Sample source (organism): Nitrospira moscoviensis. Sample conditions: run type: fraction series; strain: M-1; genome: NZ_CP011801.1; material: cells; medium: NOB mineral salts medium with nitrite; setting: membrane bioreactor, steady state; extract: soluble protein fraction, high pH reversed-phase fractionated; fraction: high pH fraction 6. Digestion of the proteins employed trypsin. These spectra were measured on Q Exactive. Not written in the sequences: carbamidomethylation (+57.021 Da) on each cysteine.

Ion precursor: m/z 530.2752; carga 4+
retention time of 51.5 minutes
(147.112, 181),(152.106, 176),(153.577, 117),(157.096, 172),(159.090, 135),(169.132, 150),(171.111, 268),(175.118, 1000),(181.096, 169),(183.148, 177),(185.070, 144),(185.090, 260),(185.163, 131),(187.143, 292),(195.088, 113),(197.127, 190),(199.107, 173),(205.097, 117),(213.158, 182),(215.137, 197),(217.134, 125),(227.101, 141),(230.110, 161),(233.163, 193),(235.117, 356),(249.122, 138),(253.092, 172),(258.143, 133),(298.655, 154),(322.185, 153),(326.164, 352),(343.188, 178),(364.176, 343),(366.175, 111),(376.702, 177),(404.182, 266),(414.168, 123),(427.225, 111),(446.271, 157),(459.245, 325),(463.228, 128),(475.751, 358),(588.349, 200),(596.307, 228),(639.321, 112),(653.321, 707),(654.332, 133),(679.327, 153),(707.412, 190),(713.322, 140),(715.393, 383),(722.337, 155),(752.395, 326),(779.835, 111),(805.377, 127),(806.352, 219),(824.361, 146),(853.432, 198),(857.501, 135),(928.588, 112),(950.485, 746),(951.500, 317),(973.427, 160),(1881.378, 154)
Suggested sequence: LTQPLDHYSIPTVGHHFR (prob. 99%)
PTMs: none; Calculated mass: 2117.0807 Da; Precursor mass error: -4.2 ppm; Intensity explained: 41%; Bonds covered: 9 of 17; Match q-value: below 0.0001; Neutral mass: 2117.072 Da; Stretches of unproven order: L1-T2, Q3-I10
Peak labels:
- y1, 175.118
- a2, 187.143
- b2-H2O, 197.127
- b2, 215.137
- internal-TVG, 258.143
- y4++, 298.655
- y2, 322.185
- internal-LDH, 366.175
- y6++, 376.702
- y7++, 427.225
- y3, 459.245
- internal-PLDH, 463.228
- y8++, 475.751
- y4, 596.307
- y5, 653.321
- internal-PLDHYS, 713.322
- y6, 752.395
- y7, 853.432
- y8, 950.485